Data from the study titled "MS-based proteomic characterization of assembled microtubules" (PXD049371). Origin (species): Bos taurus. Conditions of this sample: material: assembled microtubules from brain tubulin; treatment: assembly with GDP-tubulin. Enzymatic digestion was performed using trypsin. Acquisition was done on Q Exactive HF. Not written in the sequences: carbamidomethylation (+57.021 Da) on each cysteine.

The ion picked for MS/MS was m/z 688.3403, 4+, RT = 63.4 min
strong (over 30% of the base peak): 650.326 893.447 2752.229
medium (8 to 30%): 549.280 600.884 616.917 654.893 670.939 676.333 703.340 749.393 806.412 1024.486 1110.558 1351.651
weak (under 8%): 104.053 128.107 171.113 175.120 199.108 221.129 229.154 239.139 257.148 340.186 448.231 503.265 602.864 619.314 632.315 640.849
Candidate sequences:
1. [Acetyl]-LTTPTYGDLNHLVSATMSGVTTCLR (strong)
Calculated monoisotopic mass: 2749.3415 Da; Intensity explained: 62%; Cleavages seen: 9 of 24; Observed mass: 2749.332 Da; Order not shown by the fragments: L1-T2, T3-T16, C23-L24
Assignments: 104.053 [M immonium] | 128.107 [a_1] | 171.113 [int(TP-CO)] | 175.120 [y_1] | 199.108 [int(TP)] | 229.154 [a_2] | 239.139 [b_2-H2O] | 257.148 [b_2] | 340.186 [b_3-H2O] | 448.231 [y_3] | 549.280 [y_4] | 632.315 [y_5-H2O] | 650.326 [y_5] | 676.333 [b_12-NH3++] | 749.393 [y_6] | 806.412 [y_7] | 893.447 [y_8] | 1024.486 [y_9] | 1351.651 [b_12-NH3]